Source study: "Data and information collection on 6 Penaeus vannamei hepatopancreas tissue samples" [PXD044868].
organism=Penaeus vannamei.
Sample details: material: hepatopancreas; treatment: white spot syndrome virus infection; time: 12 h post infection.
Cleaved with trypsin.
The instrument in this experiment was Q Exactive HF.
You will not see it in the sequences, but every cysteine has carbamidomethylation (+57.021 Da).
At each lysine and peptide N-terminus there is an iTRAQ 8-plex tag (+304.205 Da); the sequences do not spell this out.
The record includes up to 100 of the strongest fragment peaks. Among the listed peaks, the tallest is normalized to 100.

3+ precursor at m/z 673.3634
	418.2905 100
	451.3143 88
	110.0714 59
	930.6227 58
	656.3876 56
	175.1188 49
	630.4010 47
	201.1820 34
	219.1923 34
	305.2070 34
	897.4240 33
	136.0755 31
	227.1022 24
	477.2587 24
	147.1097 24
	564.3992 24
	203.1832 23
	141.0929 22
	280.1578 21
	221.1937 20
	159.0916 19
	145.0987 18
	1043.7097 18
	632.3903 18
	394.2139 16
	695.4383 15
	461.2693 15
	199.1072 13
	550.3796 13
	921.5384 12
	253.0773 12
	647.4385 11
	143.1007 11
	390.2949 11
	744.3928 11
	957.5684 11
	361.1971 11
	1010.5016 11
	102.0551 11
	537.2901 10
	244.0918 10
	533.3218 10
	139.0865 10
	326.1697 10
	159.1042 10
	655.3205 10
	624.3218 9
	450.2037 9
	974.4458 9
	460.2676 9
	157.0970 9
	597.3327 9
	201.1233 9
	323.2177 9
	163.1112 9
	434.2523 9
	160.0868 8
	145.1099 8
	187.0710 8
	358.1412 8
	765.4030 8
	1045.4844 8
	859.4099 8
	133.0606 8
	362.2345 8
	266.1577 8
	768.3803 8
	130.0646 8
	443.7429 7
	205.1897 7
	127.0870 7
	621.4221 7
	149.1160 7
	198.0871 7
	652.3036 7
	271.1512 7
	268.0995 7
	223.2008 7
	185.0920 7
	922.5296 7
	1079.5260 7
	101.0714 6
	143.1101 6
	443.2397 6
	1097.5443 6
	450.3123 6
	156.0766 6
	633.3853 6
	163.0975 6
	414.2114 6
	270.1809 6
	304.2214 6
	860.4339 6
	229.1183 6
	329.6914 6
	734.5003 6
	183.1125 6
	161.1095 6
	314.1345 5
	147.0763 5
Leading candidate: GN(deam)FSGEISPEMIK
Certainty: firm
Modified residues: deamidation on N2 | Elemental formula: C75[13C]14H144N20[15N]2O28S | Theoretical neutral mass: 2017.0652 Da | Backbone bonds with an ion: 10 of 12 | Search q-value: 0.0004 | Observed mass: 2017.068 Da
Assignments: y1 (451.3143), y2 (564.3992), y3 (695.4383), y5 (921.5384), y5^2 (461.2693), b1 (362.2345), b2 (477.2587), b3 (624.3218), b5 (768.3803), b6 (897.4240), b7 (1010.5016), b8 (1097.5443), b8-H2O (1079.5260), imm. E (102.0551)